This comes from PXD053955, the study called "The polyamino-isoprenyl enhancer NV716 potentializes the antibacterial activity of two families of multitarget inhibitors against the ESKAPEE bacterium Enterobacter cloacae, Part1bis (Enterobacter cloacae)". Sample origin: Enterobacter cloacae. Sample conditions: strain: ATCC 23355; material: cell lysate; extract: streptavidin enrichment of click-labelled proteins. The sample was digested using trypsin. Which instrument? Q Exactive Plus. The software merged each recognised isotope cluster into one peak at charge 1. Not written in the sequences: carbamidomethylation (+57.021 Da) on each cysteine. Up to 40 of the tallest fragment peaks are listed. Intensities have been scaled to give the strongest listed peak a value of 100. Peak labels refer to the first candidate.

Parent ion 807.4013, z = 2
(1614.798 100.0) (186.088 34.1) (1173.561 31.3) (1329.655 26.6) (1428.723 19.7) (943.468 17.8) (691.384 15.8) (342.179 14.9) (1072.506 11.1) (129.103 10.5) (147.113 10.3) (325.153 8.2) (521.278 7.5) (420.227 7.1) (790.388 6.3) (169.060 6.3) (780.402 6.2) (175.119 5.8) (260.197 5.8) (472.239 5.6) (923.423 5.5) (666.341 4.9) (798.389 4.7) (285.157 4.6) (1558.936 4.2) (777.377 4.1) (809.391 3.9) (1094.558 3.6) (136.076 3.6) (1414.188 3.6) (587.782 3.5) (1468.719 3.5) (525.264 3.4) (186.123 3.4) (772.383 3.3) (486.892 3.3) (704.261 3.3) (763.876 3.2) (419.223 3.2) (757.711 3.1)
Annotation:
mz,ion
129.10,y(1)-H2O
147.11,y(1)
169.06,b(2)-NH3
186.09,b(2)
260.20,y(2)
285.16,b(3)
325.15,b(4)-NH3
342.18,b(4)
420.23,y(3)
472.24,y(8)^2
521.28,y(4)
525.26,b(6)-NH3
691.38,y(6)
790.39,b(8)-H2O
798.39,parent-H2O^2
923.42,b(9)
943.47,y(8)
1072.51,y(9)
1173.56,y(10)
1329.66,y(12)
1428.72,y(13)
Candidate: ANVGVTEHN(+0.98)GITCLK
Est. probability: 98%
Formula: C67H112N20O24S
Share of listed intensity explained: 60%
Cleavages seen: 11 of 14
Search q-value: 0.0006
Measured neutral mass: 1612.788 Da
Order not shown by the fragments: A1-N2, H8-N9, G10-I11